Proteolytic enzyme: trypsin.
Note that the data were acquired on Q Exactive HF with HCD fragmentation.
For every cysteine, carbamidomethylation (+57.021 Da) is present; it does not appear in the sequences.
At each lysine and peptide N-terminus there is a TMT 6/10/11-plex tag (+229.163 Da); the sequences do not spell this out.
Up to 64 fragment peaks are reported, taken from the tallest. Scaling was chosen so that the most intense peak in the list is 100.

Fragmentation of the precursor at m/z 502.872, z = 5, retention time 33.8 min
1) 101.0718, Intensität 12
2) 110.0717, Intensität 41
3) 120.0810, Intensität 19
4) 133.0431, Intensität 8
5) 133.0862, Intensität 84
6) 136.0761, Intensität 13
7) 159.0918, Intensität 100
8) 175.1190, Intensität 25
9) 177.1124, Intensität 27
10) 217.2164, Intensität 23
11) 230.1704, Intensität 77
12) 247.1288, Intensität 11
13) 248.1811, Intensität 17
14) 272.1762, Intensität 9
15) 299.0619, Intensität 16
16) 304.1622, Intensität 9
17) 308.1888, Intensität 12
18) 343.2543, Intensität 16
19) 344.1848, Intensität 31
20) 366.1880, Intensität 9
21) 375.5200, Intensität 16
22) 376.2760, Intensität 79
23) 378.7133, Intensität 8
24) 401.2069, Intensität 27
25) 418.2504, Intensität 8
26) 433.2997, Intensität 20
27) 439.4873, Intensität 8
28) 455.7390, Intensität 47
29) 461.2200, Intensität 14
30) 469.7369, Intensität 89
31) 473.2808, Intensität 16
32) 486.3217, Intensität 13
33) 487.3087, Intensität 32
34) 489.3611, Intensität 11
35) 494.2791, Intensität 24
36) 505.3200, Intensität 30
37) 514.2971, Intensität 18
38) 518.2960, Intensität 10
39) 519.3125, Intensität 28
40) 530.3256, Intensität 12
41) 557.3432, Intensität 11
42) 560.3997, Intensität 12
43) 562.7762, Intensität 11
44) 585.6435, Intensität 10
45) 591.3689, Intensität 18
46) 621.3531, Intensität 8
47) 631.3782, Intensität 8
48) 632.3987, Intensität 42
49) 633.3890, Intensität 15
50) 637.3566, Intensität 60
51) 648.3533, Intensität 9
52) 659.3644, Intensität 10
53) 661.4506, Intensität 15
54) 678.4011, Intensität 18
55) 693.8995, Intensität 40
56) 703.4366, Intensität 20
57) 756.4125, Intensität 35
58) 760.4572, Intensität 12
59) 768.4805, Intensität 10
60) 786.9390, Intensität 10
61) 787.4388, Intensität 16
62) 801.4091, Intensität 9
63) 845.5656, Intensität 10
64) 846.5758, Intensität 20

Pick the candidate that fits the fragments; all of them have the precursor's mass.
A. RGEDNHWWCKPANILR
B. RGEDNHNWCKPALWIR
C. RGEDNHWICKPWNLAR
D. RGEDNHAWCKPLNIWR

C
The counts of b and y ions that match are 9 for A, 6 for B, 16 for C and 6 for D.

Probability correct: 99%
Fragment annotation:
* 175.1190 = y1
* 473.2808 = y4
* 659.3644 = y5
* 756.4125 = y6
* 378.7133 = y6 2+
* 557.3432 = y7 2+
* 637.3566 = y8 2+
* 693.8995 = y9 2+
* 786.9390 = y10 2+
* 344.1848 = b4 2+
* 801.4091 = b5
* 401.2069 = b5 2+
* 469.7369 = b6 2+
* 562.7762 = b7 2+
* 375.5200 = b7 3+
* 585.6435 = b10 3+
* 461.2200 = b6-NH3 2+
* 631.3782 = internal-ICK
* 110.0717 = imm. H
* 133.0431 = imm. C(cam)
* 159.0918 = imm. W
* 230.1704 = tag ion
* 787.4388 = y10 2+ iso1